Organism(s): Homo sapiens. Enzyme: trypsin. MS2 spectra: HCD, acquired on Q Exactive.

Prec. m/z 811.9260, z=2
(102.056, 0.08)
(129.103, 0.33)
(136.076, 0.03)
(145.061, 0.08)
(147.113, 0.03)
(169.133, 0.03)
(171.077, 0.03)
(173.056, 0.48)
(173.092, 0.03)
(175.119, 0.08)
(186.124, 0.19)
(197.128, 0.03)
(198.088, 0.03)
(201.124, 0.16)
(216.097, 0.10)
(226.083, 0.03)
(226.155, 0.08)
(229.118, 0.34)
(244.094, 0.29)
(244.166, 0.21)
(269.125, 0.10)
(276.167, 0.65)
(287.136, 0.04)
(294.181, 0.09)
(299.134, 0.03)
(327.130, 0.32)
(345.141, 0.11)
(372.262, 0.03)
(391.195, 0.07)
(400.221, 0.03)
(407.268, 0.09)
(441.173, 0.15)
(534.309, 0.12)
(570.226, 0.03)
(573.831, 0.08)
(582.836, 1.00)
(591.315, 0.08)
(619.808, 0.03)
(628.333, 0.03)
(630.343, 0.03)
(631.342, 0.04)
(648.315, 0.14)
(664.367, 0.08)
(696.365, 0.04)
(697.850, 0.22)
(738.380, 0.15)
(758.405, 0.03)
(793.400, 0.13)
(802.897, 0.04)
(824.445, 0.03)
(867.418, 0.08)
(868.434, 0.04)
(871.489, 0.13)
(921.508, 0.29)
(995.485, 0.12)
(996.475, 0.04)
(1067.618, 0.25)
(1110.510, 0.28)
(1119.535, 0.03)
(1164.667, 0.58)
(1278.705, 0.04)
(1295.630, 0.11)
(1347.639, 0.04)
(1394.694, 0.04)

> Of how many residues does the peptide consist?
A total of 14 residues.

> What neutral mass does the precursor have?
M = (m/z − 1.00728) × 2 = 1621.837 Da.

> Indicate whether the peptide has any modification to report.
Yes, modified as follows: carbamylation on the N-terminus.

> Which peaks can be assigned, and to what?
y1: 147.11
y2: 244.17
y3: 372.26
y5: 630.34
y6: 758.41
y7: 871.49
y9: 1067.62
y9^2+: 534.31
y10: 1164.67
y10^2+: 582.84
y11: 1278.71
b1: 173.06
b2: 244.09
b3: 345.14
y1-H2O: 129.10
y2-H2O: 226.16
y10-H2O^2+: 573.83
y11-NH3^2+: 631.34
b2-H2O: 226.08
b3-H2O: 327.13
b4-H2O: 441.17
a1: 145.06
a2: 216.10
int. PV-CO: 169.13
int. AT: 173.09
int. PV: 197.13
int. ATN-H2O: 269.13
int. ATN: 287.14
int. PPV: 294.18
int. PPVI: 407.27
int. PPVIQE: 664.37
immonium E: 102.06

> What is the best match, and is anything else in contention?
(+43.01)-EATNPPVIQEEKPK
Estimated probability: 90%